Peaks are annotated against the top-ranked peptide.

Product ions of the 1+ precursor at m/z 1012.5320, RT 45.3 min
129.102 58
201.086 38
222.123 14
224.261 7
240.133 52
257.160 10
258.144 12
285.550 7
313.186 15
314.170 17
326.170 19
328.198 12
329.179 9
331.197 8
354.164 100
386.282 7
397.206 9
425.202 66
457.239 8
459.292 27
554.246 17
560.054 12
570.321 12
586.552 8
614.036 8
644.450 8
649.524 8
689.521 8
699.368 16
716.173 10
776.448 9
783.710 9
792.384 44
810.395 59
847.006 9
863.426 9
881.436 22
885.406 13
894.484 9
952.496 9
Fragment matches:
y3 +QAL	331.197
y4 +K	459.292
b3 +(pyro)-QEI	354.164
b4 +A	425.202
b5 +E	554.246
b7 +KQ	810.395
b8 +A	881.436
y3-H2O	313.186
y5-H2O	570.321
b7-H2O	792.384
b8-H2O	863.426
a3	326.170
a4	397.206
int AE	201.086
int EK-H2O	240.133
int KQ	257.160
int EK	258.144
int EIA	314.170
int KQA	328.198
int AEK	329.179
int AEKQ	457.239
Peptide: (pyro)-QEIAEKQAL (0.99)
Modified residues: cyclisation to pyroglutamate on the N-terminus; Monoisotopic mass: 1011.5237 Da; Matched intensity: 71%; Bond coverage: 6 of 8; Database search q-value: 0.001; Source protein: Outer kinetochore KNL1 complex subunit KNL1 (KNL1, Q8NG31); Position in protein: 1235-1243; Taxon: Homo sapiens; Measured neutral mass: 1011.525 Da

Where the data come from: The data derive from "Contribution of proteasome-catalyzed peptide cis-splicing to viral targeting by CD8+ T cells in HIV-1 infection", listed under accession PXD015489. The sample analysed here came from Homo sapiens. Recorded for this sample: strain: C8166; material: T cell line cells; treatment: HIV-1 IIIB infection; extract: HLA class I-bound peptides (W6/32 immunoprecipitation). Which protease was used? None; the peptides were measured undigested. The instrument used was Orbitrap Fusion Lumos.